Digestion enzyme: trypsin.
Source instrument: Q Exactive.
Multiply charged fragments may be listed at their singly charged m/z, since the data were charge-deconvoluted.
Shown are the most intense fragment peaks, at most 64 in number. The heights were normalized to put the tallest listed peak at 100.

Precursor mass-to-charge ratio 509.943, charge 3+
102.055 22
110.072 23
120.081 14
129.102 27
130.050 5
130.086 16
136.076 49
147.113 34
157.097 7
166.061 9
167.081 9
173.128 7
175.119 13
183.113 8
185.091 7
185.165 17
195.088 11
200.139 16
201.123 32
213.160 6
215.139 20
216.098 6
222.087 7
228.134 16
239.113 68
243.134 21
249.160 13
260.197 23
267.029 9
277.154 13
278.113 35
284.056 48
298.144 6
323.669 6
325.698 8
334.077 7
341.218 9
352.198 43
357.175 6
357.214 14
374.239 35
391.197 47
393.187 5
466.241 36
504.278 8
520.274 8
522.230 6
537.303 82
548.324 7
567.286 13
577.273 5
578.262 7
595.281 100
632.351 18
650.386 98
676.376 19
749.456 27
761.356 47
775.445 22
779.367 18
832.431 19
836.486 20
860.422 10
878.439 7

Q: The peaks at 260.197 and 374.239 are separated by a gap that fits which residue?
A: It works out to 114.042, which fits asparagine (N) (residue mass 114.043).

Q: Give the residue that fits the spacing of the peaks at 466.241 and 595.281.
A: The match is glutamate (E): gap 129.040, residue mass 129.043.

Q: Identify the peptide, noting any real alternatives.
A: THLNEPSVLYNLK
Reliability: 0.99

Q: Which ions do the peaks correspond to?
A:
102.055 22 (imm E)
110.072 23 (imm H)
120.081 14 (?)
129.102 27 (y1-H2O+)
130.050 5 (?)
130.086 16 (y1-NH3+)
136.076 49 (imm Y)
147.113 34 (y1+)
157.097 7 (int PS-CO)
166.061 9 (?)
167.081 9 (int PS-H2O)
173.128 7 (?)
175.119 13 (?)
183.113 8 (?)
185.091 7 (int PS)
185.165 17 (int VL-CO)
195.088 11 (?)
200.139 16 (int LN-CO)
201.123 32 (?)
213.160 6 (int VL)
215.139 20 (?)
216.098 6 (?)
222.087 7 (?)
228.134 16 (int LN)
239.113 68 (b2+)
243.134 21 (?)
249.160 13 (int LY-CO)
260.197 23 (y2+)
267.029 9 (?)
277.154 13 (int LY)
278.113 35 (int YN)
284.056 48 (?)
298.144 6 (b5++)
323.669 6 (?)
325.698 8 (y5++)
334.077 7 (?)
341.218 9 (?)
352.198 43 (b3+)
357.175 6 (int LNE)
357.214 14 (y3-NH3+)
374.239 35 (y3+)
391.197 47 (int LYN)
393.187 5 (?)
466.241 36 (b4+)
504.278 8 (int LYNL)
520.274 8 (y4-NH3+)
522.230 6 (?)
537.303 82 (y4+)
548.324 7 (?)
567.286 13 (a5+)
577.273 5 (b5-H2O+)
578.262 7 (b5-NH3+)
595.281 100 (b5+)
632.351 18 (?)
650.386 98 (y5+)
676.376 19 (?)
749.456 27 (y6+)
761.356 47 (b7-H2O+)
775.445 22 (?)
779.367 18 (b7+)
832.431 19 (?)
836.486 20 (y7+)
860.422 10 (b8-H2O+)
878.439 7 (b8+)